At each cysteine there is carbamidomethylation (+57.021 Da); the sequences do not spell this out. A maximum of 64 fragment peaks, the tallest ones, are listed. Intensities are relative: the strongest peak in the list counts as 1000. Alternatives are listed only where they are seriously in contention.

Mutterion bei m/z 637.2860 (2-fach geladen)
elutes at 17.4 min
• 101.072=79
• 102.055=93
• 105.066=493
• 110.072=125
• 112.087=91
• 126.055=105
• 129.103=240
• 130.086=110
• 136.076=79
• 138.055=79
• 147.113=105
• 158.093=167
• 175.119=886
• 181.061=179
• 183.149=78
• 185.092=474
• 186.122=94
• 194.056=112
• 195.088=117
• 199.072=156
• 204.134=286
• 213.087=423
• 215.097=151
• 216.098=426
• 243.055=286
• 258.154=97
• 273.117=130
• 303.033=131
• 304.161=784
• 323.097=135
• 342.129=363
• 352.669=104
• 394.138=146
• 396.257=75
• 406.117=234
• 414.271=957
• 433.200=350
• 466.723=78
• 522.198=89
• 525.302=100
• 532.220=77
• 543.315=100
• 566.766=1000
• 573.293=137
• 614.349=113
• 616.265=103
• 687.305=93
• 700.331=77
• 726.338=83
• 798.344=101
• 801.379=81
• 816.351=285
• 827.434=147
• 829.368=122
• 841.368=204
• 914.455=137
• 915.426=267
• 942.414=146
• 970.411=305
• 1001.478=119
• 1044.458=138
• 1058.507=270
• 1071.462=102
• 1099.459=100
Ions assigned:
- 175.119: y1
- 304.161: y2
- 433.200: y3
- 352.669: y5++
- 466.723: y7++
- 566.766: y9++
- 213.087: b2
- 342.129: b3
- 726.338: b6
- 841.368: b7
- 970.411: b8
- 1099.459: b9
- 158.093: y1-NH3
- 687.305: y5-NH3
- 816.351: y6-NH3
- 915.426: y7-NH3
- 1044.458: y8-NH3
- 185.092: a2
- 942.414: a8
- 1071.462: a9
- 102.055: Imm-E
- 112.087: Imm-R-NH3
Sequence: [+26.0157]-DAEVERDEER
Estimated confidence: high, 85%
Other candidates: something unlisted - very low, 15%
Precursor mass error: -0.6 ppm | Explained intensity: 48% | Backbone bonds with an ion: 8 of 9 | Organism: Homo sapiens | Residues whose order the peaks leave open: V4-E5

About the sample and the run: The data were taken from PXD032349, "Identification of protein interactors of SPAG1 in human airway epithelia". The sample was prepared from Homo sapiens. The peptides come from proteins digested with trypsin. How were the spectra acquired? On Q Exactive HF, using HCD.